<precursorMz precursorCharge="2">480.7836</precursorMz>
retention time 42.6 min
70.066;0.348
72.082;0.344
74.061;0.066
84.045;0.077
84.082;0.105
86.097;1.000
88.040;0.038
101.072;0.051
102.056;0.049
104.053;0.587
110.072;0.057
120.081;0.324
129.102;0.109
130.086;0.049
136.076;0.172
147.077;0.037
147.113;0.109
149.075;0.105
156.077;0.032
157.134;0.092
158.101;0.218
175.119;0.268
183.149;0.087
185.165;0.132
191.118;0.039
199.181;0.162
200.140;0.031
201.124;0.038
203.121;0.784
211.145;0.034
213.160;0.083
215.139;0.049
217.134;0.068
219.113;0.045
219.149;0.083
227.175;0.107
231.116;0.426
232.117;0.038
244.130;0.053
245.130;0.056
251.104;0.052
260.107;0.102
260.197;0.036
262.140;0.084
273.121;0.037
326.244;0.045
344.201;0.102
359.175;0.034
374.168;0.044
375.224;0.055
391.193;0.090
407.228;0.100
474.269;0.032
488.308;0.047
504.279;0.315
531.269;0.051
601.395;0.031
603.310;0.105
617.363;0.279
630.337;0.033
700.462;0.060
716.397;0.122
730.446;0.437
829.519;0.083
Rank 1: MVLIITDR - 99%
Modifications: none; Elemental formula: C42H77N11O12S; Bond coverage: 6 of 7
Assignments: 72.08 imm(V), 74.06 imm(T), 86.10 imm(L/I), 88.04 imm(D), 104.05 imm(M), 175.12 y1, 185.17 internal VL-CO, 199.18 internal LI-CO, 203.12 a2, 213.16 internal VL, 215.14 internal IT, 227.18 internal LI, 231.12 b2, 232.12 b2 isotope, 244.13 y4-NH3 2+, 273.12 y2-NH3, 326.24 internal VLI, 344.20 b3, 374.17 y3-NH3, 391.19 y3, 504.28 y4, 617.36 y5, 730.45 y6, 829.52 y7

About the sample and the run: Proteolytic enzyme: trypsin. The peptide ions were fragmented by HCD.